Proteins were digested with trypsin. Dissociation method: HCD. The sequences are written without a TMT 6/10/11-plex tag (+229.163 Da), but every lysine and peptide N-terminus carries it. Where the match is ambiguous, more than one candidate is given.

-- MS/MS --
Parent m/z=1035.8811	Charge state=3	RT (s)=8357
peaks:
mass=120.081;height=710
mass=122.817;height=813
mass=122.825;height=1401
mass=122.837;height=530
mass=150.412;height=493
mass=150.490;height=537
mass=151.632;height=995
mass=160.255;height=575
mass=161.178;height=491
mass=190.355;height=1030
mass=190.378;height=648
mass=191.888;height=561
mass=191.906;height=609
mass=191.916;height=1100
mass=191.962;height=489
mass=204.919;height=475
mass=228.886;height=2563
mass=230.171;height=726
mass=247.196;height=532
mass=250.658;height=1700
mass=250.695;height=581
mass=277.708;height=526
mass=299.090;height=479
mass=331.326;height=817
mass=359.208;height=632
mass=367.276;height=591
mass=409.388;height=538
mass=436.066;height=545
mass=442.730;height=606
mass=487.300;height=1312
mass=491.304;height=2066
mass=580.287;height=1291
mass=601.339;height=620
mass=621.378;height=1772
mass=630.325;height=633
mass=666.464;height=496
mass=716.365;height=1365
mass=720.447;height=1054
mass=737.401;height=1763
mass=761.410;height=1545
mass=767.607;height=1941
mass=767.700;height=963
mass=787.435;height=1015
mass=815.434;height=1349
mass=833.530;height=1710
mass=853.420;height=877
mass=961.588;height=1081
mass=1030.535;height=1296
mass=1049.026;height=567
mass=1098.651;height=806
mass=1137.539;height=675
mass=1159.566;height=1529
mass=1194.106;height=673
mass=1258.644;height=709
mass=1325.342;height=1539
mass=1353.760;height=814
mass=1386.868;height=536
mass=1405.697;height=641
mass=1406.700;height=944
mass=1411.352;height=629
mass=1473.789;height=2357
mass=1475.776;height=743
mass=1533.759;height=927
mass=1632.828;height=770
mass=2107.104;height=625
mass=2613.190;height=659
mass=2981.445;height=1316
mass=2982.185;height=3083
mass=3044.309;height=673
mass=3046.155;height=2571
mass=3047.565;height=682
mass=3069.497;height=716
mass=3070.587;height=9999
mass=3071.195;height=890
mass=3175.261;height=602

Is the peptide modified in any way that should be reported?
No reportable modification.

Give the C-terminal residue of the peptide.
The residue is lysine (K).

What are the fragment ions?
[(621.378, "y4+"), (720.447, "y5+ +V"), (833.530, "y6+ +L"), (961.588, "y7+ +Q"), (1098.651, "y8+ +H"), (1473.789, "y11+ +PDY"), (737.401, "y11++"), (359.208, "b1+ +E"), (601.339, "b3+ +LE"), (716.365, "b4+ +D"), (815.434, "b5+ +V"), (1030.535, "b7+ +SQ"), (1159.566, "b8+ +E"), (1258.644, "b9+ +V"), (1405.697, "b10+ +F"), (1533.759, "b11+ +Q"), (1632.828, "b12+ +V"), (787.435, "a5+"), (120.081, "imm F"), (230.171, "tag ion"), (1406.700, "b10+ isotope")]

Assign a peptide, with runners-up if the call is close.
ELEDVSQEVFQVPDYHQLVTSGK (prob. 99%)